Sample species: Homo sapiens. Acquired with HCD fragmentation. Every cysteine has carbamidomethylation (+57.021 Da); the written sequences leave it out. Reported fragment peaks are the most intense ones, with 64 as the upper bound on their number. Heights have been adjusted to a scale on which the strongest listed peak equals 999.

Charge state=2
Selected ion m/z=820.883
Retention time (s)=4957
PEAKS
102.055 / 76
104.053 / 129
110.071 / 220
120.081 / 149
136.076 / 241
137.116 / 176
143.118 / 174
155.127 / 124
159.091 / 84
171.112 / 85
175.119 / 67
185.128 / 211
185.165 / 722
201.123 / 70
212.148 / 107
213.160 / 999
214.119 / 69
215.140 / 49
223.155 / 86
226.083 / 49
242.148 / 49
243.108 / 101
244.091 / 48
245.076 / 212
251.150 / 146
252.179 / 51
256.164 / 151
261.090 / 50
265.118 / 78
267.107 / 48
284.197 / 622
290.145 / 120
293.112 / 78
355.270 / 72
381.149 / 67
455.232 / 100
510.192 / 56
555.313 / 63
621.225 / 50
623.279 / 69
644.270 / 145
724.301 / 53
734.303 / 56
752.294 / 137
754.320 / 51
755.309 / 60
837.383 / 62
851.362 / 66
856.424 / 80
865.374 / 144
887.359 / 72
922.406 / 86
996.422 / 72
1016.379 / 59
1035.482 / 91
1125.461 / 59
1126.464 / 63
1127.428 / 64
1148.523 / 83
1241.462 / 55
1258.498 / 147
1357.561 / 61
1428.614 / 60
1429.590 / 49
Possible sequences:
- VLAVNQENEHLMED (confidence 90%)
Modified residues: none; Formula: C68H109N19O26S; Intensity explained: 60%; From protein: Alpha-actinin-4 (ACTN4, O43707); Protein's organism: Homo sapiens; Precursor neutral mass: 1639.751 Da; Residues the ladder does not order: V1-L2, N5-E7, N8-E9, H10-D14
Assigned peaks: y5 = 644.27 | y7 = 887.36 | y10 = 1258.50 | y11 = 1357.56 | y12 = 1428.61 | b2 = 213.16 | b3 = 284.20 | y2-H2O = 245.08 | y6-H2O = 755.31 | y9-NH3 = 1127.43 | y10-NH3 = 1241.46 | a2 = 185.17 | internal AV-CO = 143.12 | internal AV = 171.11 | internal LA = 185.13 | internal VN = 214.12 | internal HL-CO = 223.16 | internal EN-H2O = 226.08 | internal NQ = 243.11 | internal EN = 244.09 | internal HL = 251.15 | internal ME = 261.09 | internal EH = 267.11 | internal NEH = 381.15 | internal ENEH = 510.19 | E immonium = 102.06 | M immonium = 104.05 | H immonium = 110.07